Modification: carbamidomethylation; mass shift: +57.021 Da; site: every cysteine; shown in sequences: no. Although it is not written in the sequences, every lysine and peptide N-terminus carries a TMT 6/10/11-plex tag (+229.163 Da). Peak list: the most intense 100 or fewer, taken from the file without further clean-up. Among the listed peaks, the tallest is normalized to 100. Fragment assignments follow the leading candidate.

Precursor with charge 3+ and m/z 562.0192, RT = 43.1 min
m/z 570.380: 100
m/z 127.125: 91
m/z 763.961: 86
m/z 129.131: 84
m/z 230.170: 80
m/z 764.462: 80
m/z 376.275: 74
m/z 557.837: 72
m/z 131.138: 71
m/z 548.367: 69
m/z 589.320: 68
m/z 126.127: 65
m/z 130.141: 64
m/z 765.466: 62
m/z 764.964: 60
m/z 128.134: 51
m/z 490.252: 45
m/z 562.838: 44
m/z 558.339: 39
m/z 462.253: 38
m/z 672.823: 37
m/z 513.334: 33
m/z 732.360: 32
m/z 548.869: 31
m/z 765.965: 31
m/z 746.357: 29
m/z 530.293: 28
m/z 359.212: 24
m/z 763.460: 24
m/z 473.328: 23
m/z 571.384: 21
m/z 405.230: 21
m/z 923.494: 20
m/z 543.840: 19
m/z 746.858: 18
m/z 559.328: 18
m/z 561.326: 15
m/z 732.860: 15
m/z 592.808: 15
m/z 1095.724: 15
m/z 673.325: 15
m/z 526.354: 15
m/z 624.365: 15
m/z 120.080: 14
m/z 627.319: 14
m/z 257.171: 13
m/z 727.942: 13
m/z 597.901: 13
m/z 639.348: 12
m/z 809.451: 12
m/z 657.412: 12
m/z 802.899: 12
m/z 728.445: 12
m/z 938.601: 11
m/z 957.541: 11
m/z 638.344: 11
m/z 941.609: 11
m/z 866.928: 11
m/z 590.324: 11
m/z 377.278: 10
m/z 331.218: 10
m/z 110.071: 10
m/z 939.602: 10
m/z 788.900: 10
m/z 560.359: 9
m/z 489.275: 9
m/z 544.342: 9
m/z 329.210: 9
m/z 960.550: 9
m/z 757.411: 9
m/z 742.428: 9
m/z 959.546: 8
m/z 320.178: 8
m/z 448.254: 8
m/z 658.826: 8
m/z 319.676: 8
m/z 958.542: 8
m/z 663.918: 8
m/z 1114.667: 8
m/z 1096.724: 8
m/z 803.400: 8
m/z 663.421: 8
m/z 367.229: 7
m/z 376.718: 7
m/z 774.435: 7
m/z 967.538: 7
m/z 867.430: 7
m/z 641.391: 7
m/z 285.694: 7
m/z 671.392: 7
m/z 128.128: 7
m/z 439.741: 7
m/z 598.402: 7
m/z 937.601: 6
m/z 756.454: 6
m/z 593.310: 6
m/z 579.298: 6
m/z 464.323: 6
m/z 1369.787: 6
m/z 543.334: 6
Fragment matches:
* 376.275 = y_1
* 473.328 = y_2
* 570.380 = y_3
* 285.694 = y_3++
* 464.323 = y_4++
* 1095.724 = y_6
* 548.367 = y_6++
* 597.901 = y_7++
* 663.421 = y_8++
* 359.212 = b_1
* 490.252 = b_2
* 589.320 = b_3
* 757.411 = b_5
* 1114.667 = b_6
* 557.837 = b_6++
* 331.218 = a_1
* 462.253 = a_2
* 526.354 = internal PAK
* 230.170 = whole tag
* 126.127 = reporter
* 127.125 = reporter
* 128.128 = reporter
* 128.134 = reporter
* 129.131 = reporter
* 130.141 = reporter
* 131.138 = reporter
* 377.278 = y_1 13C
* 548.869 = y_6++ 13C
* 558.339 = b_6++ 13C
* 571.384 = y_3 13C
* 590.324 = b_3 13C
* 598.402 = y_7++ 13C
* 663.918 = y_8++ 13C
* 1096.724 = y_6 13C
Possible peptides:
#1 EMVPAKPPK, probability 0.99
PTMs: only the fixed ones; Chemical formula: C69[13C]12H137N14[15N]3O18S; Theoretical neutral mass: 1683.0362 Da; Explained intensity: 53%; Backbone bonds with an ion: 7 of 8; Observed mass: 1683.036 Da

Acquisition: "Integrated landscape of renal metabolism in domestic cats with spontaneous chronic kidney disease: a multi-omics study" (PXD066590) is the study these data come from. Biological source: Felis catus. The sample: material: kidney cortex. Proteins were subjected to digestion with trypsin. Note that the instrument was Orbitrap Fusion Lumos.